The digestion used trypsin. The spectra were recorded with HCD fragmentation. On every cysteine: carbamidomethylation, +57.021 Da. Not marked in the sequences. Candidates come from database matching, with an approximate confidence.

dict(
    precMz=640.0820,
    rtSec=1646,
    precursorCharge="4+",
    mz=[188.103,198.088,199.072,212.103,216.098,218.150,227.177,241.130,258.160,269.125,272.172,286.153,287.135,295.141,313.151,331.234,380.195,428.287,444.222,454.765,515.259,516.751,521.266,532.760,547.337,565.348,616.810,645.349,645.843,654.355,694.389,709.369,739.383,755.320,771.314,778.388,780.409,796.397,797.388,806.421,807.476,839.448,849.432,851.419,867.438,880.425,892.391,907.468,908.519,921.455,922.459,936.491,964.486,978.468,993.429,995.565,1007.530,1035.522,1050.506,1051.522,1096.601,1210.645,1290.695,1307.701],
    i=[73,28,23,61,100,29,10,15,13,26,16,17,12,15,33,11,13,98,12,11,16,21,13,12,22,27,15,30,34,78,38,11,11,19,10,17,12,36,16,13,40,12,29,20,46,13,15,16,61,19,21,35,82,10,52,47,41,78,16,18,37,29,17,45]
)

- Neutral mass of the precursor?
  M = (m/z − 1.00728) × 4 = 2556.299 Da.

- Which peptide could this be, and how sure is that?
  NTAGTERPPASPAPNTSTIEHPLAK [0.99]

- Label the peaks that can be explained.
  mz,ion
218.150,y2+
331.234,y3+
428.287,y4+
565.348,y5+
694.389,y6+
807.476,y7+
908.519,y8+
454.765,y8++
1096.601,y10+
1210.645,y11+
1307.701,y12+
654.355,y12++
216.098,b2+
287.135,b3+
645.349,y12-H2O++
645.843,y12-NH3++
198.088,b2-H2O+
199.072,b2-NH3+
269.125,b3-H2O+
978.468,b10-NH3+
532.760,b11-H2O++
616.810,b13-H2O++
188.103,a2+
212.103,internal PN
286.153,internal ER
295.141,internal PNT-H2O
313.151,internal PNT
380.195,internal IEH
444.222,internal GTER

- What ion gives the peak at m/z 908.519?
  What appears at m/z 908.519 is y8+, namely the last 8 residues (TIEHPLAK), charge 1+.